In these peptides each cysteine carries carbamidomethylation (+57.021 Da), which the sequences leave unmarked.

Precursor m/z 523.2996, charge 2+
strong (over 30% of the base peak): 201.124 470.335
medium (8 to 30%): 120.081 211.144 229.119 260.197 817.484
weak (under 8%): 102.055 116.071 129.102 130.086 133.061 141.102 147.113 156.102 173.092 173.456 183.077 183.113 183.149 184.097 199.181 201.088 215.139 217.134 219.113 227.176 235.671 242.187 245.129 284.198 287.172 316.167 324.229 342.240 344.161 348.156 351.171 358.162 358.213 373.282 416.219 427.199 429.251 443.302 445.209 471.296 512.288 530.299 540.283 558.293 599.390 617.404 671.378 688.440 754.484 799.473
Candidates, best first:
- DIEAFPLLK (0.99)
Cleavages seen: 7 of 8
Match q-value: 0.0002
Neutral mass: 1044.585 Da
Residues whose order the peaks leave open: D1-I2
Peak assignments: 102.055 (E immonium), 120.081 (F immonium), 129.102 (y1-H2O), 130.086 (y1-NH3), 147.113 (y1), 173.092 (internal EA-CO), 183.077 (internal EA-H2O), 183.149 (internal PL-CO), 199.181 (internal LL-CO), 201.088 (internal EA), 201.124 (a2), 211.144 (internal PL), 217.134 (internal FP-CO), 219.113 (internal AF), 227.176 (internal LL), 229.119 (b2), 235.671 (y4 2+), 242.187 (y2-H2O), 245.129 (internal FP), 260.197 (y2), 316.167 (internal AFP), 324.229 (internal PLL), 348.156 (internal EAF), 358.162 (b3), 358.213 (internal FPL), 373.282 (y3), 429.251 (internal AFPL), 445.209 (internal EAFP), 470.335 (y4), 471.296 (internal FPLL), 617.404 (y5), 688.440 (y6), 799.473 (y7-H2O), 817.484 (y7)

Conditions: Source species: Fusobacterium nucleatum subsp. nucleatum ATCC 23726. Conditions of this sample: strain: ATCC 23726; material: cells; genome: NZ_CP028109.1. The protease here was trypsin. The mass spectrometer used was Orbitrap Fusion, with HCD as the fragmentation method.